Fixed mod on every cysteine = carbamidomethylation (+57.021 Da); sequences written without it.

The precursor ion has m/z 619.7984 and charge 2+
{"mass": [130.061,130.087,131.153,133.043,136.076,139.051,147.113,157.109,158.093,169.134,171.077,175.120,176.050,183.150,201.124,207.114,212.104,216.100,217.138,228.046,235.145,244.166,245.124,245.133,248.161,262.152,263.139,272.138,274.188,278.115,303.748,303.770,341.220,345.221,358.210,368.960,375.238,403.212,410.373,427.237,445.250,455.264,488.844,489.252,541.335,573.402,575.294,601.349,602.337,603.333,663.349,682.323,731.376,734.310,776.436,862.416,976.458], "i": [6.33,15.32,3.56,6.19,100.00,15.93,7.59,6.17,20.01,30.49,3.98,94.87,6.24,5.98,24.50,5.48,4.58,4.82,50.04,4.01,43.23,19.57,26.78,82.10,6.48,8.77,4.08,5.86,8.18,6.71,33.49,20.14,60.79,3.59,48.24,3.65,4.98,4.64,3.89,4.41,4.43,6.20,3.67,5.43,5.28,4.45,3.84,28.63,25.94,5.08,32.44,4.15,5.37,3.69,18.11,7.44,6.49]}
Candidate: VYNMEFNPPK [99%]
Modifications: none
Chemical formula: C57H83N13O16S
Matched intensity: 39%
Measured neutral mass: 1237.582 Da
What each peak is: 147.113: y(1); 244.166: y(2); 341.220: y(3); 455.264: y(4); 602.337: y(5); 731.376: y(6); 862.416: y(7); 976.458: y(8); 263.139: b(2); 130.087: y(1)-NH3; 245.133: b(2)-H2O; 235.145: a(2); 136.076: imm(Y)

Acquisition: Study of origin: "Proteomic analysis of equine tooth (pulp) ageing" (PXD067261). This one is from Equus caballus. Sample details: material: dental pulp of cheek tooth; extract: guanidine hydrochloride extract. Digest: trypsin. Spectrometer: Q Exactive HF.